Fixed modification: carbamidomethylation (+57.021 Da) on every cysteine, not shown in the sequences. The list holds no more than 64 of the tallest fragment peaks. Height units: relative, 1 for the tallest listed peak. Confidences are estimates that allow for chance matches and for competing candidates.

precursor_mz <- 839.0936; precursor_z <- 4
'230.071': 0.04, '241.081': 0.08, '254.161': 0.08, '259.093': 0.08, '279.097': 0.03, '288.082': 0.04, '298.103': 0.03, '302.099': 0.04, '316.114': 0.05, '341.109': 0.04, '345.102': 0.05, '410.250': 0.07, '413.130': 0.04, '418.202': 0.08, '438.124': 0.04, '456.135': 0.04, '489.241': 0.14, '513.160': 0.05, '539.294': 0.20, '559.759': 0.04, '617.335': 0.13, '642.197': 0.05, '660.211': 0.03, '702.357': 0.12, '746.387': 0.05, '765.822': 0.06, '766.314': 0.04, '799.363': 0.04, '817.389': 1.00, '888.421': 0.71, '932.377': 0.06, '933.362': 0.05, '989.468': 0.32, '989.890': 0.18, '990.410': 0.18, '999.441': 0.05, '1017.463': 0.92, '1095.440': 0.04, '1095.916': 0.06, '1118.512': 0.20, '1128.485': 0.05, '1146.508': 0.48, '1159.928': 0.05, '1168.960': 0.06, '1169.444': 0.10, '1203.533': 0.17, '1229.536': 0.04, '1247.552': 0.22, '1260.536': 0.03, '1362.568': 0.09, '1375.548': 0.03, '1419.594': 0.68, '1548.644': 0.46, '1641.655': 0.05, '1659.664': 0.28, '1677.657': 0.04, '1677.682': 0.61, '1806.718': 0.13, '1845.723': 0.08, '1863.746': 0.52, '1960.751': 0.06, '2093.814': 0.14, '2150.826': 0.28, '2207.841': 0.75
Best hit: RPGVEYDAEEGGDDGEEEGDEEGDAEKANER - near certain
Modified residues: none
Theoretical neutral mass: 3352.3360 Da
Intensity explained: 90%
Bond coverage: 24 of 30
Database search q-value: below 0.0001
Protein's organism: Sordaria macrospora
Measured neutral mass: 3352.345 Da
Peak assignments:
y3 418.202
y4 489.241
y5 617.335
y6 746.387
y9 989.468
y10 1118.512
y10²⁺ 559.759
y11 1247.552
y12 1362.568
y13 1419.594
y14 1548.644
y15 1677.682
y16 1806.718
y17 1863.746
y17²⁺ 932.377
y18²⁺ 989.890
y19 2093.814
y20 2150.826
y21 2207.841
y22²⁺ 1168.960
b2 254.161
b4 410.250
b5 539.294
b6 702.357
b7 817.389
b8 888.421
b9 1017.463
b10 1146.508
b11 1203.533
b12 1260.536
y11-H2O 1229.536
y14-H2O²⁺ 765.822
y14-NH3²⁺ 766.314
y17-H2O 1845.723
y18-H2O 1960.751
y21-NH3²⁺ 1095.916
y22-H2O²⁺ 1159.928
b7-H2O 799.363
b9-H2O 999.441
b10-H2O 1128.485
EE-H2O internal 241.081
EE internal 259.093
YD internal 279.097
GDD internal 288.082
DAE-H2O internal 298.103
DGE internal 302.099
DAE internal 316.114
GGDD internal 345.102

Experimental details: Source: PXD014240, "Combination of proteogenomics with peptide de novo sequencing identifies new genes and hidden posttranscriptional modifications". Taxon: Sordaria macrospora. The sample: strain: R19027 (wild type); genotype: wild type; genome: PRJNA391581; material: mycelium; time: 7 days; medium: BMM liquid medium; method: trypsin digestion, pH 8. Digestion enzyme: trypsin.